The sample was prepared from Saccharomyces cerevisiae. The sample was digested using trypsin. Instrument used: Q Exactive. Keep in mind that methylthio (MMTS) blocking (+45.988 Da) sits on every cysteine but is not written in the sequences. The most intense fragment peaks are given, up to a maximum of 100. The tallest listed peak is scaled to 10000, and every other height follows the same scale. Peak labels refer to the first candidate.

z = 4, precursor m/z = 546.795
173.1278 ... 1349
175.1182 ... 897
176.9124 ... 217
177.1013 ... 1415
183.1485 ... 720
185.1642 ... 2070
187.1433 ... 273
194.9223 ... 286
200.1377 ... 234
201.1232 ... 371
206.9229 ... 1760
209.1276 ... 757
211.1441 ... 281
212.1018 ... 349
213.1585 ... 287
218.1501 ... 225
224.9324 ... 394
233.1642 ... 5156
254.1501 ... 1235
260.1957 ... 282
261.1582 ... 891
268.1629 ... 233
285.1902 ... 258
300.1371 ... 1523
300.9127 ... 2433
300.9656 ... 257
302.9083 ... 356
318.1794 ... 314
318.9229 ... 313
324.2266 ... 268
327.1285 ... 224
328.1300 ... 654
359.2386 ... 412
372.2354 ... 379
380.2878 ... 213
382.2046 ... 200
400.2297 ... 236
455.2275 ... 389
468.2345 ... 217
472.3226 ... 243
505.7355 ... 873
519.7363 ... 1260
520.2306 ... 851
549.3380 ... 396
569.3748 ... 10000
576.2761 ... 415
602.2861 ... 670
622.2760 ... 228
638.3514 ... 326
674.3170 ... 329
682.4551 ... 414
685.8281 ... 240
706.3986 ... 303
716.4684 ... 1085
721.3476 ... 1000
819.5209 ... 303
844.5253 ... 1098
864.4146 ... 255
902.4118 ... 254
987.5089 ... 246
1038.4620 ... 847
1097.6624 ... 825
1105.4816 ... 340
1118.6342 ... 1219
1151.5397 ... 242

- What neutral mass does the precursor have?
  Result 2183.151 Da; calc: (m/z − 1.00728) × 4.

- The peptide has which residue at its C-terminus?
  Arginine, written R.

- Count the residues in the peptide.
  Number of residues: 19.

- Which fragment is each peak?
  175.1182  y1
359.2386  y3
472.3226  y4
569.3748  y5
285.1902  y5 2+
682.4551  y6
819.5209  y7
1118.6342  y10
261.1582  b2
318.1794  b3
674.3170  b12-H2O 2+
233.1642  a2
324.2266  int(IPL)
327.1285  int(PND)

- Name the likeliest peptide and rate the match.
  FIGFPNDKFPSDHIPLLAR (0.99)

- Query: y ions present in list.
  y1, y3, y4, y5, y6, y7 and y10.

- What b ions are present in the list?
  b2 and b3.